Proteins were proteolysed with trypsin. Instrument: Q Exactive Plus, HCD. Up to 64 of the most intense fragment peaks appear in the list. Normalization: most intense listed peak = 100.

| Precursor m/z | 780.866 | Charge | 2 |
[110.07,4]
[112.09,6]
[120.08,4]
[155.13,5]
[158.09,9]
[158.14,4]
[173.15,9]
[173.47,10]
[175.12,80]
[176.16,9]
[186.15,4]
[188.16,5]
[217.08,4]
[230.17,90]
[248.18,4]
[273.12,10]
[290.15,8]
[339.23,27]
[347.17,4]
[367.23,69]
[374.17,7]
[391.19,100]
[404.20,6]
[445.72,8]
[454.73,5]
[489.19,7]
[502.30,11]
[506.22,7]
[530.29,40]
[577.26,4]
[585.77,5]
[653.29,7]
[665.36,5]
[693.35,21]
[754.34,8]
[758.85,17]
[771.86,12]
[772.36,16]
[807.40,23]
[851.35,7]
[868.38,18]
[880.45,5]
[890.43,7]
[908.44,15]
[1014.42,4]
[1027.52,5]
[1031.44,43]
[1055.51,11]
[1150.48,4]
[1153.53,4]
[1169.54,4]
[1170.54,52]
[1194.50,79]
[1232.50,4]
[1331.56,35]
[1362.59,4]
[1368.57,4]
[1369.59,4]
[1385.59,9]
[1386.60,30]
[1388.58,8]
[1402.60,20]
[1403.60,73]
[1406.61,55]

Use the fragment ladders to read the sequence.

Precursor: m/z 780.866; charge: 2+; neutral mass: 1559.717 Da.

The y-ion series, read from the C-terminus, with a start of 19.018 (water plus a proton):
y1 175.12: +156.10 = R
y2 290.15: +115.03 = D
y3 391.19: +101.04 = T
y4 506.22: +115.03 = D
y5 653.29: +147.07 = F
y6 754.34: +101.05 = T
y7 868.38: +114.04 = N
y8 1031.44: +163.06 = Y
y9 1194.50: +163.06 = Y
Subtracting the last y ion from MH+: 366.22 = H with the terminal +229.16

b series, N-terminal residue first, counted from a proton (1.007):
b1 367.23: +366.22 = H with the terminal +229.16
b2 530.29: +163.06 = Y
b3 693.35: +163.06 = Y
b4 807.40: +114.05 = N
b5 908.44: +101.04 = T
b6 1055.51: +147.07 = F
b7 1170.54: +115.03 = D
b9 1386.60: +216.06 = a gap, perhaps D + T, or E + S
Last b ion to whole peptide (MH+, less water): 156.11 = R

It matches [TMT6plex]-HYYNTFDTDR, which is 1559.721 Da by calculation.

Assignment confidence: 0.99
Peak labels: 175.12 -> y1, 290.15 -> y2, 391.19 -> y3, 506.22 -> y4, 653.29 -> y5, 754.34 -> y6, 868.38 -> y7, 1031.44 -> y8, 1194.50 -> y9, 367.23 -> b1, 530.29 -> b2, 693.35 -> b3, 807.40 -> b4, 908.44 -> b5, 454.73 -> b5++, 1055.51 -> b6, 1170.54 -> b7, 585.77 -> b7++, 1386.60 -> b9, 158.09 -> y1-NH3, 273.12 -> y2-NH3, 374.17 -> y3-NH3, 489.19 -> y4-NH3, 851.35 -> y7-NH3, 1014.42 -> y8-NH3, 890.43 -> b5-H2O, 445.72 -> b5-H2O++, 577.26 -> b7-NH3++, 1369.59 -> b9-NH3, 339.23 -> a1, 502.30 -> a2, 665.36 -> a3, 880.45 -> a5, 1027.52 -> a6, 771.86 -> precursor-H2O++, 772.36 -> precursor-NH3++, 217.08 -> int DT, 110.07 -> imm H, 112.09 -> imm R-NH3, 120.08 -> imm F, 230.17 -> cleaved tag